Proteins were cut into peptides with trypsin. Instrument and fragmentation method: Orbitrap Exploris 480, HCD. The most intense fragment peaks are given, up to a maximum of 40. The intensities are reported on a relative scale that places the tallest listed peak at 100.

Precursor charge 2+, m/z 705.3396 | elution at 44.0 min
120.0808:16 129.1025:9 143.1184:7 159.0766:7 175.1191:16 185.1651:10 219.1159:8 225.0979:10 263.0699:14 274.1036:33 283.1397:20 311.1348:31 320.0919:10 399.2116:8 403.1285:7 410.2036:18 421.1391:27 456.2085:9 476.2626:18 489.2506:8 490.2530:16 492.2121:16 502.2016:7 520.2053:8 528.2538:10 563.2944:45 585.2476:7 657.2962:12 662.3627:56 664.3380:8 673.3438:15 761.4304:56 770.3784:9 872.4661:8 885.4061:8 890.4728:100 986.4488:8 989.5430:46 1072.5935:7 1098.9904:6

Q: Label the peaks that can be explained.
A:
m/z 120.0808: Imm-F
m/z 159.0766: b2
m/z 175.1191: y1
m/z 263.0699: int DM(+15.99)
m/z 274.1036: b3
m/z 320.0919: int GDM(+15.99)
m/z 403.1285: b4-H2O
m/z 421.1391: b4
m/z 456.2085: b5-CH4SO
m/z 476.2626: y4
m/z 492.2121: a5
m/z 502.2016: b5-H2O
m/z 520.2053: b5
m/z 563.2944: y5
m/z 585.2476: b6-CH4SO
m/z 662.3627: y6
m/z 673.3438: precursor-CH4SO++
m/z 761.4304: y7
m/z 872.4661: y8-H2O
m/z 890.4728: y8
m/z 989.5430: y9

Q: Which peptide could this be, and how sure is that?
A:
* TGDM(+15.99)VEVVSGPFR: very strong, 99%

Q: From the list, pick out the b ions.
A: b2, b3, b4 and b5.